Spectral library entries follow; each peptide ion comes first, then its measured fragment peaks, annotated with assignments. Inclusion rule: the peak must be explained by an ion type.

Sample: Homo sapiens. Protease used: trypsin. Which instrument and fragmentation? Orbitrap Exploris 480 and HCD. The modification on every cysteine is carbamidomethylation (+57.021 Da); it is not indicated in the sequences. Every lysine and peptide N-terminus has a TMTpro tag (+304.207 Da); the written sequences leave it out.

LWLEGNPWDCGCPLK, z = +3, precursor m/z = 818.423
159.091=13.3 <imm W>
256.144=14.0 <int PW-CO>
276.065=5.7 <int DC>
284.139=10.2 <int PW>
305.214=17.5 <intact tag>
331.231=12.7 <y3^2+>
378.090=5.3 <int CGC>
390.303=6.7 <a1>
399.166=24.5 <int PWD>
418.298=33.9 <b1>
451.319=65.3 <y1>
564.403=19.8 <y2>
604.377=26.1 <b2>
661.456=100.0 <y3>
717.461=25.1 <b3>
821.486=7.8 <y4>
846.503=23.5 <b4>
878.508=9.3 <y5>
903.524=15.8 <b5>
989.573=13.4 <a6>
1017.567=58.9 <b6>
1038.538=8.1 <y6>
1153.563=8.4 <y7>
Posterior probability: 99%